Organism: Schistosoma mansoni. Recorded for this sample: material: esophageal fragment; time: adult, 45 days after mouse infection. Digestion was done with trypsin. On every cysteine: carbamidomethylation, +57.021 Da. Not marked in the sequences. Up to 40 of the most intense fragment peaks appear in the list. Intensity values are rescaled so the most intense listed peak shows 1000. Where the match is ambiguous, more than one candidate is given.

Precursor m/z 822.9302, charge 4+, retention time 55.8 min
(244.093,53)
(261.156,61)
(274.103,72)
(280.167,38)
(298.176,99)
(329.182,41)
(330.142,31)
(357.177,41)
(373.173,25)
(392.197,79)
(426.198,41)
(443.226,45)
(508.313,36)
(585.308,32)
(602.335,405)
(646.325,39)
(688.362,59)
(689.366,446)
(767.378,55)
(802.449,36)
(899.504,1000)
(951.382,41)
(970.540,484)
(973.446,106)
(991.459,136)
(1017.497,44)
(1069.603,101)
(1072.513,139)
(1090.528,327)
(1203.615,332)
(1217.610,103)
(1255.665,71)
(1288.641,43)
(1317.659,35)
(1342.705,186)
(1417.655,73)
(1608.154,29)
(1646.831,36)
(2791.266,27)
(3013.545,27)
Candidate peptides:
1) AHIEHSTNTVINTNITTVSGEVAPISPLMNK | 90%
Cleavages seen: 14 of 30
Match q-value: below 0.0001
Species: Schistosoma mansoni
Assigned peaks:
261.156: y2
274.103: SGE internal
280.167: PIS-18 internal
298.176: PIS internal
329.182: INT internal
330.142: NTN internal
357.177: GEVA internal
373.173: VSGE internal
392.197: y3
443.226: INTN internal
508.313: PISPL internal
585.308: y5-17
602.335: y5
689.366: y6
802.449: y7
899.504: y8
970.540: y9
973.446: b9-18
991.459: b9
1069.603: y10
1072.513: b10-18
1090.528: b10
1203.615: b11
1255.665: y12
1317.659: b12
1342.705: y13